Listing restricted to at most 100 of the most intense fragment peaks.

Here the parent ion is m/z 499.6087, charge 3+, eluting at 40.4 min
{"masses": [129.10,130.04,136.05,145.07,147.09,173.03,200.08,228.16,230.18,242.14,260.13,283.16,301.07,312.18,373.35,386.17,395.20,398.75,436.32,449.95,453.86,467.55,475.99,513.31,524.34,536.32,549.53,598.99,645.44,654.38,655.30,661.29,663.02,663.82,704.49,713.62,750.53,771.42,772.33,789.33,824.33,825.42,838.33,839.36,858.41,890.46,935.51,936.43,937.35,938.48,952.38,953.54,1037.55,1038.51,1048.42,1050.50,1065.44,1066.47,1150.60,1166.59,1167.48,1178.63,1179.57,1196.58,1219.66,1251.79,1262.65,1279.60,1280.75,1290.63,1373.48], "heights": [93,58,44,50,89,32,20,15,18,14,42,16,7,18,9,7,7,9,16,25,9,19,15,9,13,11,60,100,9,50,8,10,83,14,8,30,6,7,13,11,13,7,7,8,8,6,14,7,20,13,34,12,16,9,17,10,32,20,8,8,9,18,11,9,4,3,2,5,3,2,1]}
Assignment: ATQVFREEYLLK (99%)
PTMs: none
Monoisotopic mass: 1495.8035 Da
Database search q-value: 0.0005
Observed mass: 1495.804 Da
Residues the ladder does not order: F5-E8
Interpreted peaks: {"y(1)-H2O": 129.10, "imm. Y": 136.05, "a(2)": 145.07, "y(1)": 147.09, "b(2)": 173.03, "y(2)-H2O": 242.14, "y(2)": 260.13, "b(3)-H2O": 283.16, "b(3)": 301.07, "y(3)": 373.35, "y(7)++ or y(11)+++": 475.99, "y(4)": 536.32, "y(8)++": 549.53, "y(9)++": 598.99, "y(10)++": 663.02, "y(11)-H2O++": 704.49, "y(11)++": 713.62, "y(9)-H2O": 1178.63, "y(9)-H2O iso1": 1179.57, "y(9)": 1196.58, "b(10)-H2O": 1219.66}

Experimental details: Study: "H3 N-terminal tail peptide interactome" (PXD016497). Species of origin: Xenopus laevis. Recorded for this sample: material: egg extract; extract: biotinylated H3.3 N-terminal tail peptide pull-down, streptavidin beads. Enzymatic digestion was performed using trypsin. The instrument was Orbitrap Fusion, and the fragmentation method was HCD. Fragment tolerance: 0.5 m/z.